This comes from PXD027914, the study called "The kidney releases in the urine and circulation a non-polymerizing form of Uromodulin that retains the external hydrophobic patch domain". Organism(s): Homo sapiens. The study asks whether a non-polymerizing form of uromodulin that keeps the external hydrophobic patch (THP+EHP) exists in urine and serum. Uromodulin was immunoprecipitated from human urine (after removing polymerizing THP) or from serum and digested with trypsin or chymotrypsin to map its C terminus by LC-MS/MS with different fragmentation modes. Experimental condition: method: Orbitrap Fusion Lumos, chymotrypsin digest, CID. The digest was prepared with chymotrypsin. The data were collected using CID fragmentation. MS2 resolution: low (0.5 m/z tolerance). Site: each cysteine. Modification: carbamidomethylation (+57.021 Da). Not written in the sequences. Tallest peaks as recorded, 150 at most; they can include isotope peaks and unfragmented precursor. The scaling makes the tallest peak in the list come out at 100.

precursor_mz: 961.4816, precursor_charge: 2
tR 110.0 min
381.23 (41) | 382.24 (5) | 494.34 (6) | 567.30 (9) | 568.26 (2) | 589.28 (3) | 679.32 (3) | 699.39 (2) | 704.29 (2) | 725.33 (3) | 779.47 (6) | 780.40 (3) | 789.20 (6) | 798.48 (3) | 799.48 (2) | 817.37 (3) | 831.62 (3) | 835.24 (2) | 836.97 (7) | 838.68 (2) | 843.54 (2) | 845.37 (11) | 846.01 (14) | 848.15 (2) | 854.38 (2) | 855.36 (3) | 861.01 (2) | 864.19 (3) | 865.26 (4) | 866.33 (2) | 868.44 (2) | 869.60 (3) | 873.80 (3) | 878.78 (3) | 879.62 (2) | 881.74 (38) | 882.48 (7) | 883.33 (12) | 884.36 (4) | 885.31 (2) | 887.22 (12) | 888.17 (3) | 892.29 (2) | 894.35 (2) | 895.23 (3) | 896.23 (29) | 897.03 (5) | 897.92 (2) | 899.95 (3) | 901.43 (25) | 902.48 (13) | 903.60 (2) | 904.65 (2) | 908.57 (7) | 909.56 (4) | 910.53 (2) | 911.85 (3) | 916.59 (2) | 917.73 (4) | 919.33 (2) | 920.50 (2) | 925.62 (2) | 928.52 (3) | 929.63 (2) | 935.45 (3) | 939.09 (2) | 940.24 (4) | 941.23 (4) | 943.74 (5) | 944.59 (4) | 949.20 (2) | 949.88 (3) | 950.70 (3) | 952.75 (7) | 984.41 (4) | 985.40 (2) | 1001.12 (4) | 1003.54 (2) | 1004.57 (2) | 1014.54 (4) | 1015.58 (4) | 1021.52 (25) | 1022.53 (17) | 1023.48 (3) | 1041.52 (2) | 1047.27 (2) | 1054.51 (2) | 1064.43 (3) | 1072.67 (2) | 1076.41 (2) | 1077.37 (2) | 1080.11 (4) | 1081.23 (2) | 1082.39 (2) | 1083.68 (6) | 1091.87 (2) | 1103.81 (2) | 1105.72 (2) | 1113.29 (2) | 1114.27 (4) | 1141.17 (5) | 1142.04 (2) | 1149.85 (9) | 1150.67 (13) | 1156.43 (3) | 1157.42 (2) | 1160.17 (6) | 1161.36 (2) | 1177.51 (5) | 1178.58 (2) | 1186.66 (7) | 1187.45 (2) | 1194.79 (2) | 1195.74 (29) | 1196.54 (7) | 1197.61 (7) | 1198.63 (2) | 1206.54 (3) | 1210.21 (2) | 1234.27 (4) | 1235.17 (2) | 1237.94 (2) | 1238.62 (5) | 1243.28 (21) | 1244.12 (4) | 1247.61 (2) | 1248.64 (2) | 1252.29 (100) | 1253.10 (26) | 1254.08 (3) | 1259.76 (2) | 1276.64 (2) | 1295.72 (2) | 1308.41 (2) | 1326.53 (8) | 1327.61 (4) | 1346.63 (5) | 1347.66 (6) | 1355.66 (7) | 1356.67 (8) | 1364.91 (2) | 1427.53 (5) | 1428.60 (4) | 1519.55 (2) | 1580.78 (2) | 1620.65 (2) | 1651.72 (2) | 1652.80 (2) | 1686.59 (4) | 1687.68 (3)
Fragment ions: b5 567.30; b5 M+1 568.26; b7 779.47; b7 M+1 780.40; b15++ 845.37; y8 901.43; y8 M+1 902.48; b8 908.57; b8 M+1 909.56; b9-H2O 1003.54; b9-NH3 1004.57; y9 1014.54; b9 1021.52; b9 M+1 1022.53; b11 1247.61; b11 M+1 1248.64; b12 1346.63; y12 1355.66; y12 M+1 1356.67; y14 1580.78; y15 1651.72; y15 M+1 1652.80
ID: NRAPQPDELPEVDN(deam)LTL
Match confidence: 95%
Chemical formula: C82H132N22O31
Monoisotopic mass: 1920.9429 Da
Backbone bonds with an ion: 9 of 16
Organism: Homo sapiens
Precursor neutral mass: 1920.949 Da
Residues whose order the peaks leave open: N1-R2, P4-Q5, P6-D7, P10-E11, D13-L15, T16-L17